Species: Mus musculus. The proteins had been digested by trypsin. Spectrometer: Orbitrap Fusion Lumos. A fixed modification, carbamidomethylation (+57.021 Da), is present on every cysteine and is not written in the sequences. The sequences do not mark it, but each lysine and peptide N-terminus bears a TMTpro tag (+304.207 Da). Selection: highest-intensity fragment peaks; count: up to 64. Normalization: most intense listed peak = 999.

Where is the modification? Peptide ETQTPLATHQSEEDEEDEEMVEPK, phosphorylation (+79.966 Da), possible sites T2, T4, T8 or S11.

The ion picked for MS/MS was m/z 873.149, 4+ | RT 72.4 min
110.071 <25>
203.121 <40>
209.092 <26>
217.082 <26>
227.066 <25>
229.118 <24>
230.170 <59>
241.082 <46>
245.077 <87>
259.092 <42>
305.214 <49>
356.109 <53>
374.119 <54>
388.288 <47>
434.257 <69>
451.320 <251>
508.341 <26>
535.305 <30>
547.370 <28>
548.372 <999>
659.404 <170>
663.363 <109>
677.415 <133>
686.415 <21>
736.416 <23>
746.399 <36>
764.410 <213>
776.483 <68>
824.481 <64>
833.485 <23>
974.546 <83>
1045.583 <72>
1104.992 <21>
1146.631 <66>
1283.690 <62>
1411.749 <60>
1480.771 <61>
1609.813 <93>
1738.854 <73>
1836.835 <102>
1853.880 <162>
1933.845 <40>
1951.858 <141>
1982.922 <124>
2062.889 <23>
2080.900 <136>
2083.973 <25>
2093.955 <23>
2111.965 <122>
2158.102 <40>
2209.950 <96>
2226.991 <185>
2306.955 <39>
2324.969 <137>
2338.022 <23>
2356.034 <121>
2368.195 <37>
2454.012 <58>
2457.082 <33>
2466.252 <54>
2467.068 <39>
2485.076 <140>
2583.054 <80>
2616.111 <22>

Checked against b_8 at 1146.631, b_9 at 1283.690 and b_10 at 1411.749: S11 fits, no fit for T8. Looking at b_4 at 764.410, b_6 at 974.546 and b_7 at 1045.583, the match is with S11, not with T4. b_3 at 663.363, b_4 at 764.410 and b_6 at 974.546 will fit S11 but will not fit T2. Site assignment: S11 (ETQTPLATHQS[Phospho]EEDEEDEEMVEPK).

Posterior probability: 0.99
Annotation: 110.071 Imm-H | 217.082 int ED-CO | 227.066 int ED-H2O | 229.118 int VE | 241.082 int EE-H2O | 245.077 int ED | 259.092 int EE | 305.214 cleaved tag | 356.109 int EED-H2O | 374.119 int EED | 434.257 b_1 | 451.320 y_1 | 535.305 b_2 | 548.372 y_2 | 659.404 y_3-H2O | 663.363 b_3 | 677.415 y_3 | 736.416 a_4 | 746.399 b_4-H2O | 764.410 b_4 | 776.483 y_4 | 974.546 b_6 | 1045.583 b_7 | 1146.631 b_8 | 1283.690 b_9 | 1411.749 b_10 | 1480.771 b_11-H3PO4 | 1609.813 b_12-H3PO4 | 1738.854 b_13-H3PO4 | 1836.835 b_13 | 1853.880 b_14-H3PO4 | 1933.845 b_14-H2O | 1951.858 b_14 | 1982.922 b_15-H3PO4 | 2062.889 b_15-H2O | 2080.900 b_15 | 2111.965 b_16-H3PO4 | 2209.950 b_16 | 2226.991 b_17-H3PO4 | 2306.955 b_17-H2O | 2324.969 b_17 | 2356.034 b_18-H3PO4 | 2454.012 b_18 | 2485.076 b_19-H3PO4 | 2583.054 b_19 | 2616.111 b_20-H3PO4